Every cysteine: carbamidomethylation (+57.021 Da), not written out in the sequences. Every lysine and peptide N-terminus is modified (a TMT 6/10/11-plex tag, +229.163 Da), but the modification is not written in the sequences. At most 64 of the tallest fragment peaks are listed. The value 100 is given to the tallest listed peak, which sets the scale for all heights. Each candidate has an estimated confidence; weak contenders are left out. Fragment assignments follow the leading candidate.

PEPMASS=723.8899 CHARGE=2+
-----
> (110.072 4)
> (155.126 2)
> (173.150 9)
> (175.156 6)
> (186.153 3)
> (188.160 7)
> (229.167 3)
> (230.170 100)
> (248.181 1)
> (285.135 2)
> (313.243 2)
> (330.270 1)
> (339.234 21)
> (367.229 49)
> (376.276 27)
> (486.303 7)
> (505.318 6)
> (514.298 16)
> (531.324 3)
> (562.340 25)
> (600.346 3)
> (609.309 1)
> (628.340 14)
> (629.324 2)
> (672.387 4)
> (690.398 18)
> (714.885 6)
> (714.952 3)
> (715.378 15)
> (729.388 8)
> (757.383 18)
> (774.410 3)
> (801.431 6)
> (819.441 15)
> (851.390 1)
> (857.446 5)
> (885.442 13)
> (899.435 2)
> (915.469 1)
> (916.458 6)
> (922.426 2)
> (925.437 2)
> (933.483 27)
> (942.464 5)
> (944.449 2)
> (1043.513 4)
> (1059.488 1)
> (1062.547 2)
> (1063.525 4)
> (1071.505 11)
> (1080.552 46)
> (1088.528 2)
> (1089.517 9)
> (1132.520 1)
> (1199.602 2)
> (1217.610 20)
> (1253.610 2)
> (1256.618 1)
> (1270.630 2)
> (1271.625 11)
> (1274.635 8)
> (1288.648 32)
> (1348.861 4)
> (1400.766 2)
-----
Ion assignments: 376.276: y1 +K, 505.318: y2 +E, 562.340: y3 +G, 690.398: y4 +Q, 819.441: y5 +E, 933.483: y6 +N, 1080.552: y7 +F, 367.229: b1 +H, 514.298: b2 +F, 628.340: b3 +N, 757.383: b4 +E, 885.442: b5 +Q, 942.464: b6 +G, 1071.505: b7 +E, 672.387: y4-H2O, 801.431: y5-H2O, 915.469: y6-H2O, 916.458: y6-NH3, 1062.547: y7-H2O, 1063.525: y7-NH3, 925.437: b6-NH3, 339.234: a1, 486.303: a2, 600.346: a3, 729.388: a4, 857.446: a5, 1043.513: a7, 714.885: precursor-H2O++, 715.378: precursor-NH3++, 110.072: imm. H, 230.170: cleaved tag
Proposed sequence: HFNEQGEK, probability 0.99
Calculated mass: 1445.7669 Da
Observed mass: 1445.765 Da

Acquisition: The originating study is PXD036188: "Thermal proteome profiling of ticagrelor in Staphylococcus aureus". The sample is from Staphylococcus aureus. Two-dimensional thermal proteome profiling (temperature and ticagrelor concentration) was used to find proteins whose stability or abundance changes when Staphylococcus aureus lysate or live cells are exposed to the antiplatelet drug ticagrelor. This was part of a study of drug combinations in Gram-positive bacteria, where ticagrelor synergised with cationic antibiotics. Proteolysis: trypsin. Tandem mass spectra were obtained on Q Exactive.